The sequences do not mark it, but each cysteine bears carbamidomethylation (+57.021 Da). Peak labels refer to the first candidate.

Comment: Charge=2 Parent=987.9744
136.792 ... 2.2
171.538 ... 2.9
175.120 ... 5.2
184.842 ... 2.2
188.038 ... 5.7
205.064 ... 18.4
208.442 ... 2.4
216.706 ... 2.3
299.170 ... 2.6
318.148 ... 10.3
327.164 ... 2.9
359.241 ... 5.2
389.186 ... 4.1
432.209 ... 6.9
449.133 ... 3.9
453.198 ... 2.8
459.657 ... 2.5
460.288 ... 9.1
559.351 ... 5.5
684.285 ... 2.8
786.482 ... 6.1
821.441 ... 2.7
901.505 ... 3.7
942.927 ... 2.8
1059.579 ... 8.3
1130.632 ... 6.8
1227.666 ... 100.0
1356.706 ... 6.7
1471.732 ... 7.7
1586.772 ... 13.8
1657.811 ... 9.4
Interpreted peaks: 175.120 = y1, 205.064 = b2, 318.148 = b3, 327.164 = internal-PASA, 359.241 = y3, 389.186 = b4, 460.288 = y4, 559.351 = y5, 684.285 = b7-CH4SO, 786.482 = y7, 901.505 = y8, 1059.579 = y10, 1130.632 = y11, 1227.666 = y12, 1356.706 = y13, 1471.732 = y14, 1586.772 = y15, 1657.811 = y16
Ranking:
1) GM(+15.99)IADDEPASADNIVTALR [0.99]
Modifications: oxidation on M2
Calculated mass: 1973.9364 Da
Precursor mass error: -1.1 ppm
Bonds covered: 14 of 18
Protein match: Peptidase (sppA, A0A073A4X2)
Protein positions: 81-99
Protein's organism: Pseudomonas aeruginosa
Precursor neutral mass: 1973.934 Da

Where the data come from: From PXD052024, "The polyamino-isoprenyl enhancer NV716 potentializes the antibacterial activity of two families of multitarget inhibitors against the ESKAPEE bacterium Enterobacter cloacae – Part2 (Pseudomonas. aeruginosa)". Source species: Pseudomonas aeruginosa BWHPSA046. Sample conditions: strain: PAO1; material: total cell lysate; extract: streptavidin enrichment of desthiobiotin-clicked proteins. Proteins were digested with trypsin. The spectra were recorded on Q Exactive Plus. Fragment m/z values are singly charged equivalents where a charge could be assigned, and as recorded otherwise.